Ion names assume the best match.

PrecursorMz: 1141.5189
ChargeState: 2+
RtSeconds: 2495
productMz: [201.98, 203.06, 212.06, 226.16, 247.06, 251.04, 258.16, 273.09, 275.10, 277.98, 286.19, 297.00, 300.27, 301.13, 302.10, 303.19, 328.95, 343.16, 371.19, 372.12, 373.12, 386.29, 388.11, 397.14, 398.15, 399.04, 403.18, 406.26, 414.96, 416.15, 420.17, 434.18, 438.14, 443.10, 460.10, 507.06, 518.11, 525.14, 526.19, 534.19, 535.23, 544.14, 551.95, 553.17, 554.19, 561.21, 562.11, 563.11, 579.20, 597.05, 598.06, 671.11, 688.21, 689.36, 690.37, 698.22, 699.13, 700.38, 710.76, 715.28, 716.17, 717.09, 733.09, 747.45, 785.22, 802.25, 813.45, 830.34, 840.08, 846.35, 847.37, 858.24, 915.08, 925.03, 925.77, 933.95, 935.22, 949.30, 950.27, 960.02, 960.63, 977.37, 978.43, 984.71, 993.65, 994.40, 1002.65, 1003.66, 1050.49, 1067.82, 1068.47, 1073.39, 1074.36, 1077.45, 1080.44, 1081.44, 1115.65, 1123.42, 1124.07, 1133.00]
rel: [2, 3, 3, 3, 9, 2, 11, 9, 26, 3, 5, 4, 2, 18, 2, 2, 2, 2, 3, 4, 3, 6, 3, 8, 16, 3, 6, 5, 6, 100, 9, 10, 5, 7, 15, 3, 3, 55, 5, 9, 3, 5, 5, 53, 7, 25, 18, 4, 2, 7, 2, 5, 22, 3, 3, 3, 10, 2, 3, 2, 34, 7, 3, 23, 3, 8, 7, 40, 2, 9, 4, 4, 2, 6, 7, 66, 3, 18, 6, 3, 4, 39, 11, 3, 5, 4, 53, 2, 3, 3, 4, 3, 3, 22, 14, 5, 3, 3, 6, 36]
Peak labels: y3 = 403.18; y4 = 460.10; y5 = 561.21; y6 = 690.37; y7 = 747.45; y8 = 846.35; y10 = 1080.44; y16++ = 933.95; y17++ = 1002.65; b3 = 416.15; b4 = 553.17; b5 = 716.17; b6 = 830.34; b7 = 977.37; b8 = 1074.36; y4-NH3 = 443.10; b3-H2O = 398.15; b5-H2O = 698.22; a2 = 251.04; a3 = 388.11; a4 = 525.14; a5 = 688.21; a6 = 802.25; a7 = 949.30; prec-H2O++ = 1133.00; b3-H2O isotope = 399.04; b4 isotope = 554.19; b5 isotope = 717.09; y8 isotope = 847.37; b7 isotope = 978.43; y10 isotope = 1081.44
Leading candidate: FMHHYNFPQFSVGETGPMR
P(correct): 0.99
Modified residues: none
Chemical formula: C104H144N28O27S2
Mass error: +1.5 ppm
Explained intensity: 65%
Cleavages seen: 14 of 18
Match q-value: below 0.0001
Protein match: Polyribonucleotide nucleotidyltransferase (pnp, P50849)
Position in protein: 377-395
Observed mass: 2281.023 Da
Residues the ladder does not order: F1-M2, F10-S11, P17-R19

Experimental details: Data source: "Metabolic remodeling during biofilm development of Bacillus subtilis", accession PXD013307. The origin of the sample is Bacillus subtilis subsp. subtilis NCIB 3610 = ATCC 6051 = DSM 10. Recorded for this sample: strain: NCIB 3610; material: pellicle biofilm cells; time: 28 h. Digestion: trypsin. Acquired with HCD fragmentation. Fragment m/z values are accurate only to about 0.5.